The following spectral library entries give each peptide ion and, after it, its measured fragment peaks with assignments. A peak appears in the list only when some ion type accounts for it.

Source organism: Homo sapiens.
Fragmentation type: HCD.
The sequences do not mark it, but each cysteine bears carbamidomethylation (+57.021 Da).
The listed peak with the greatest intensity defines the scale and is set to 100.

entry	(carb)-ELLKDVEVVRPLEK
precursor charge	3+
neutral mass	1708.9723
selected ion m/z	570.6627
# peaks
129.102 ... 100 = y1-H2O, 130.086 ... 49 = y1-NH3, 145.060 ... 22 = a1, 147.112 ... 52 = y1, 173.055 ... 72 = b1, 258.144 ... 23 = a2, 286.139 ... 48 = b2, 399.222 ... 10 = b3,
420.766 ... 18 = y7++, 486.291 ... 9 = y4, 513.313 ... 20 = y13+++, 534.823 ... 10 = y9++, 564.990 ... 27 = parent-NH3+++, 592.334 ... 23 = y10++, 656.381 ... 52 = y11++, 712.924 ... 29 = y12++,
741.459 ... 18 = y6, 769.471 ... 10 = y13++, 840.528 ... 15 = y7, 969.566 ... 11 = y8, 1165.653 ... 9 = y10-H2O, 1183.666 ... 15 = y10
Match confidence: firm

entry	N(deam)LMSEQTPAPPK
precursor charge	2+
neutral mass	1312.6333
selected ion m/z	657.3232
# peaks
201.123 ... 92 = a2, 229.118 ... 72 = b2, 244.166 ... 7 = y2, 341.217 ... 100 = y3, 360.155 ... 11 = b3, 509.306 ... 10 = y5, 610.355 ... 17 = y6, 738.414 ... 33 = y7,
867.456 ... 12 = y8, 954.489 ... 99 = y9, 1085.526 ... 18 = y10
Match confidence: firm